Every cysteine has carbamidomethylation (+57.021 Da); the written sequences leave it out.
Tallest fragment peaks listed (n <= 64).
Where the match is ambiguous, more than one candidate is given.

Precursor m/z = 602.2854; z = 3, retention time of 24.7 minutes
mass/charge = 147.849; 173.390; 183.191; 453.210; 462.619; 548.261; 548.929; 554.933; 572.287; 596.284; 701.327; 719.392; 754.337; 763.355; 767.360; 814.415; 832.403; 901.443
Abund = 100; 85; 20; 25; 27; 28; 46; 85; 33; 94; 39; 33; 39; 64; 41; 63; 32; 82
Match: AAHEQVMHSLQ[Deamidated]YAYR (90%)
Modified residues: deamidation on Q11 | Molecular formula: C79H117N23O24S | Theoretical neutral mass: 1803.8363 Da | Matched intensity: 54% | Cleavages seen: 7 of 14 | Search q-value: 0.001 | Organism: Ferrimicrobium acidiphilum | Precursor neutral mass: 1803.834 Da | Order not shown by the fragments: E4-M7, Y12-R15
Peaks accounted for:
572.29	y4
701.33	y5
814.42	y6
901.44	y7
763.36	y12^2+
554.93	y13^3+
767.36	b7
596.28	precursor-H2O^3+

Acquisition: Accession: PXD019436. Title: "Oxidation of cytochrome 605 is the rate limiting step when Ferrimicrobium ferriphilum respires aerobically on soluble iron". This sample is of Ferrimicrobium acidiphilum DSM 19497 origin. Sample details: run type: fraction series; strain: DSM 19497; material: cells; fraction: basic reverse phase fraction 09. Cleavage enzyme: trypsin. Instrument: Orbitrap Fusion, HCD.